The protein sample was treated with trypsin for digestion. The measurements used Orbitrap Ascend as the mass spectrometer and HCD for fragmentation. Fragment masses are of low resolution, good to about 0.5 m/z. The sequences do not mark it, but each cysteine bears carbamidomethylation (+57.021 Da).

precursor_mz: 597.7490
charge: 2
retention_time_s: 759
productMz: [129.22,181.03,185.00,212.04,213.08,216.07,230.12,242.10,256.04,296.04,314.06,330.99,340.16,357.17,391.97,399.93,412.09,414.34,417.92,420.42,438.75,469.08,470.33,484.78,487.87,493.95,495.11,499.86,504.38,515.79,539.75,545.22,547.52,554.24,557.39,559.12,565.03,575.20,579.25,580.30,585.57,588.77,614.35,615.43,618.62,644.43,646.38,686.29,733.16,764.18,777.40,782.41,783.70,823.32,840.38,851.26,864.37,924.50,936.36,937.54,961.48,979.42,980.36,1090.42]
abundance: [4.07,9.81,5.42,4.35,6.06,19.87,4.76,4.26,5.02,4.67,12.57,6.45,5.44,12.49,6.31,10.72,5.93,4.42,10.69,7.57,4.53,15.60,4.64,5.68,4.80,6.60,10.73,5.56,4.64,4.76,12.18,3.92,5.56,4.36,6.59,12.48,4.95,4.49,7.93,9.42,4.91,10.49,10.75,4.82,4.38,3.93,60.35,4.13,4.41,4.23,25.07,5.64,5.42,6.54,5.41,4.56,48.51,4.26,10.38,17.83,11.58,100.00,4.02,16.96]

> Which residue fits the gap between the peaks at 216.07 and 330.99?
The gap is 114.92, which matches aspartate (D), residue mass 115.03.

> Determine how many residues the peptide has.
The peptide has 11 residues.

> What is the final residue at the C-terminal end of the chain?
R (arginine).

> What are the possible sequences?
1. SQDSMSSDTAR[+10.0083] | 99%

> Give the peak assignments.
979.42 = y9 | 646.38 = y6 | 864.37 = y8 | 777.40 = y7 | 216.07 = b2 | 1090.42 = y10-17 | 314.06 = b3-17 | 357.17 = y3 | 559.12 = y5 | 961.48 = y9-18 | 417.92 = b4 | 588.77 = p-18^2 | 330.99 = b3 | 340.16 = y3-17 | 185.00 = y1 | 256.04 = y2 | 554.24 = y10^2 | 980.36 = y9+i